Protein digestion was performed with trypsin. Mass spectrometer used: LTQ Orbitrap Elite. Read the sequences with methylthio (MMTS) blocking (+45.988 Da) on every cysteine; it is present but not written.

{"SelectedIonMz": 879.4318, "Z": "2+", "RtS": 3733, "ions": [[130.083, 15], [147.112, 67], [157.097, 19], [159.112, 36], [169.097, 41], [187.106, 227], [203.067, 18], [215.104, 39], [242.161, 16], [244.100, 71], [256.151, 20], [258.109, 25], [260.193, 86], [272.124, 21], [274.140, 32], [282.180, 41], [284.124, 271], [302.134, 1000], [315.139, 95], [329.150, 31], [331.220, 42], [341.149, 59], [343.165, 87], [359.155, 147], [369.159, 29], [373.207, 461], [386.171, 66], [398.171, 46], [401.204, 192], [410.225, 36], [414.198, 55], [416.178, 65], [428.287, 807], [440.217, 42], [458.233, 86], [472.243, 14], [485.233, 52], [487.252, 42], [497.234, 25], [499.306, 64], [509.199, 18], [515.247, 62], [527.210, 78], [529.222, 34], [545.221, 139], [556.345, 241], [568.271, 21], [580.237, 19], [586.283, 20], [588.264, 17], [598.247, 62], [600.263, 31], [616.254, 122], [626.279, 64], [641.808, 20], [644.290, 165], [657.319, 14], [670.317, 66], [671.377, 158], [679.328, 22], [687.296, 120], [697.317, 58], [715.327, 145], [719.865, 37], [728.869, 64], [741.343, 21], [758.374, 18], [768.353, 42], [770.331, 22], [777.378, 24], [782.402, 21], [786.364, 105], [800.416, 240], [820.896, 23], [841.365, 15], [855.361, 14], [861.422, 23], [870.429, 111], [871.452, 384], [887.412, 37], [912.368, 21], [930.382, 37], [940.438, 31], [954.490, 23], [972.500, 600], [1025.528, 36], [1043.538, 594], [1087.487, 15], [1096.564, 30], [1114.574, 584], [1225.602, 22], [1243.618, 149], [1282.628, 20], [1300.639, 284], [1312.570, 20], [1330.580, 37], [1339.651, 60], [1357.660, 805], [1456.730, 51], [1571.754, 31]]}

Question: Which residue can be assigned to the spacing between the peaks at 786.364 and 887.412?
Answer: With a residue mass of 101.048, threonine (T) matches the gap of 101.048.

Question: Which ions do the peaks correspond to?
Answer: y1 +K 147.112, y4 +PAL 428.287, y6 +GA 556.345, y7 +D 671.377, y8 +E 800.416, y9 +A 871.452, y10 +T 972.500, y11 +A 1043.538, y12 +A 1114.574, y13 +E 1243.618, y14 +G 1300.639, y15 +G 1357.660, y15^2 679.328, y16 +V 1456.730, y16^2 728.869, y17 +D 1571.754, b2 +VS 187.106, b3 +D 302.134, b4 +V 401.204, b6 +GG 515.247, b7 +E 644.290, b8 +A 715.327, b9 +A 786.364, b10 +T 887.412, b12 +AE 1087.487, b15 +DGA 1330.580, y8-H2O 782.402, y10-H2O 954.490, y11-H2O 1025.528, y12-H2O 1096.564, y13-H2O 1225.602, y14-H2O 1282.628, y15-H2O 1339.651, y16-H2O^2 719.865, y17-H2O^2 777.378, y18-H2O^2 820.896, b2-H2O 169.097, b3-H2O 284.124, b5-H2O 440.217, b6-H2O 497.234, b7-H2O 626.279, b8-H2O 697.317, b9-H2O 768.353, b11-H2O 940.438, b15-H2O 1312.570, a2 159.112, a3 274.140, a4 373.207, a6 487.252, prec-H2O^2 870.429, int(VG) 157.097, int(SD) 203.067, int(DV) 215.104, int(GEA) 258.109, int(DVG) 272.124, int(PAL) 282.180, int(DGAP) 341.149, int(VGGE) 343.165, int(SDVG) 359.155

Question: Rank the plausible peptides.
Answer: VSDVGGEAATAEDGAPALK
Estimated confidence: almost certain